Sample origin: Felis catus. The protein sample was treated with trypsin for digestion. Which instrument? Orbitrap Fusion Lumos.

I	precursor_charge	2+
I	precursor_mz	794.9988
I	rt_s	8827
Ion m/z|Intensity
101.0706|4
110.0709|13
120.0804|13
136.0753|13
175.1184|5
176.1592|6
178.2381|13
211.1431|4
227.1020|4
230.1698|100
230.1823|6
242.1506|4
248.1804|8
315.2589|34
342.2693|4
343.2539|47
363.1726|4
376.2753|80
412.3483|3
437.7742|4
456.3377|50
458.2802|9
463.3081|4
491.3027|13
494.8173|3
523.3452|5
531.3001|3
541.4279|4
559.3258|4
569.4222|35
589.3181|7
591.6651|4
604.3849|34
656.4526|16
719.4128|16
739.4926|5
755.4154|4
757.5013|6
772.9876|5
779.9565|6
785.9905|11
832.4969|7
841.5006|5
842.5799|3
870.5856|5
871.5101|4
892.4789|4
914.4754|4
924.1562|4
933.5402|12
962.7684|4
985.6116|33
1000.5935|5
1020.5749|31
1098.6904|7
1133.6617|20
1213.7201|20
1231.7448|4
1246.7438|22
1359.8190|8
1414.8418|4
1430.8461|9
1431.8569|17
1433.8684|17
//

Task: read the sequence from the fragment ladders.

Precursor m/z 794.9988, charge 2+, neutral mass 1587.983 Da.

For the y series, read from the C-terminus and start from water plus a proton (19.018):
y1 376.2753: +357.2575 = K(+229.16)
y2 491.3027: +115.0274 = D
y3 604.3849: +113.0822 = L/I
y4 719.4128: +115.0279 = D
y5 832.4969: +113.0841 = L/I
y6 933.5402: +101.0433 = T
y7 1020.5749: +87.0347 = S
y8 1133.6617: +113.0868 = L/I
y9 1246.7438: +113.0821 = L/I
Last y ion to whole peptide (MH+): 342.25 = L/I with the terminal +229.16

Reading from the N-terminal end, the b series starts at a proton (1.007):
b1 343.2539: +342.2466 = L/I with the terminal +229.16
b2 456.3377: +113.0838 = L/I
b3 569.4222: +113.0845 = L/I
b4 656.4526: +87.0304 = S
b5 757.5013: +101.0487 = T
b6 870.5856: +113.0843 = L/I
b7 985.6116: +115.0260 = D
b8 1098.6904: +113.0788 = L/I
b9 1213.7201: +115.0297 = D
Last b -> MH+ - H2O (whole peptide): 357.26 = K(+229.16)

Matched peptide: (+229.16)-ILLSTLDLDK(+229.16). Calculated mass: 1587.985 Da. The steps do not tell L from I, so the letters chosen there are not shown by the ladders.

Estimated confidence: 99%
Annotation:
* 376.28 = y1
* 491.30 = y2
* 604.38 = y3
* 719.41 = y4
* 832.50 = y5
* 933.54 = y6
* 1020.57 = y7
* 1133.66 = y8
* 1246.74 = y9
* 343.25 = b1
* 456.34 = b2
* 569.42 = b3
* 656.45 = b4
* 757.50 = b5
* 870.59 = b6
* 985.61 = b7
* 1098.69 = b8
* 1213.72 = b9
* 739.49 = b5-H2O
* 315.26 = a1
* 541.43 = a3
* 785.99 = prec-H2O(2+)
* 230.17 = cleaved tag